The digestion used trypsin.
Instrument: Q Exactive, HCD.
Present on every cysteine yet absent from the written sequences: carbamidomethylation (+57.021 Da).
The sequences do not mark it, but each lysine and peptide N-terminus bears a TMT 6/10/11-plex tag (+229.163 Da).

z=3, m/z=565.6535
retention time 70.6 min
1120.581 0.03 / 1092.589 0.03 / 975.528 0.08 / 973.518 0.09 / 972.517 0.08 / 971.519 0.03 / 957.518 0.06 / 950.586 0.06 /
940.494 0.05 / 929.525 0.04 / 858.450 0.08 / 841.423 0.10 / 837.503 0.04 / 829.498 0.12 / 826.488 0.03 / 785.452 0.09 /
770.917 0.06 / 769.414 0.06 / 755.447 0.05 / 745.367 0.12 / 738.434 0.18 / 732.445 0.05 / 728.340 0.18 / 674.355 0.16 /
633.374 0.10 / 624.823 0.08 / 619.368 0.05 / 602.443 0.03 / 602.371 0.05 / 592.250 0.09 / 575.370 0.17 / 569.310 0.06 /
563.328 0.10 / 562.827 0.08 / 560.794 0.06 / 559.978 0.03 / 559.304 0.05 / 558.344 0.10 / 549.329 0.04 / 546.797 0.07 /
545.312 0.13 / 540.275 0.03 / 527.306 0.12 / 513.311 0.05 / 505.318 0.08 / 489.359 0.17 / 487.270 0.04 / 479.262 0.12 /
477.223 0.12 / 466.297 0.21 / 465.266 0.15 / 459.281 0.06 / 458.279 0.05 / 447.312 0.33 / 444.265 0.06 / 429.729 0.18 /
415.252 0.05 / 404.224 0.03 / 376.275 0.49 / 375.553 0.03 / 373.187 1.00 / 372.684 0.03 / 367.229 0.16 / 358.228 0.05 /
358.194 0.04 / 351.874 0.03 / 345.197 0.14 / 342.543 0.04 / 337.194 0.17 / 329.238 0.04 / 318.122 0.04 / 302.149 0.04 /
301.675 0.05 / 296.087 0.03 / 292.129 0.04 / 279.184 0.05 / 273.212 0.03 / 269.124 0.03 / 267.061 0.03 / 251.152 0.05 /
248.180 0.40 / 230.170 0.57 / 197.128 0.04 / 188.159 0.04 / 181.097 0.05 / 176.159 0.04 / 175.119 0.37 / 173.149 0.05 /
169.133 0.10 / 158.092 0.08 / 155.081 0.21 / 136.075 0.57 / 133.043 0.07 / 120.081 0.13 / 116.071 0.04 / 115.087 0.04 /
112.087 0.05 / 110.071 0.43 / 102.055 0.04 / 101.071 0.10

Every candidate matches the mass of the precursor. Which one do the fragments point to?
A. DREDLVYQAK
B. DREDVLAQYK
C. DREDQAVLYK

Best fit: A
Compare the matched b and y ions: 17 for A, 9 for B and 6 for C.

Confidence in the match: 99%
Peaks accounted for: imm(Q) = 101.071; imm(E) = 102.055; imm(R-NH3) = 112.087; imm(Y) = 136.075; tag ion = 230.170; b2++ = 251.152; b1+ = 345.197; b4++ = 373.187; y1+ = 376.275; b5++ = 429.729; y2+ = 447.312; b6++ = 479.262; y3-NH3+ = 558.344; p-NH3+++ = 559.978; b7++ = 560.794; y3+ = 575.370; b8++ = 624.823; b4-NH3+ = 728.340; y4+ = 738.434; b4+ = 745.367; y5+ = 837.503; b5-NH3+ = 841.423; b5+ = 858.450; a6+ = 929.525; b6-NH3+ = 940.494; y6+ = 950.586; b6+ = 957.518; a7+ = 1092.589; b7+ = 1120.581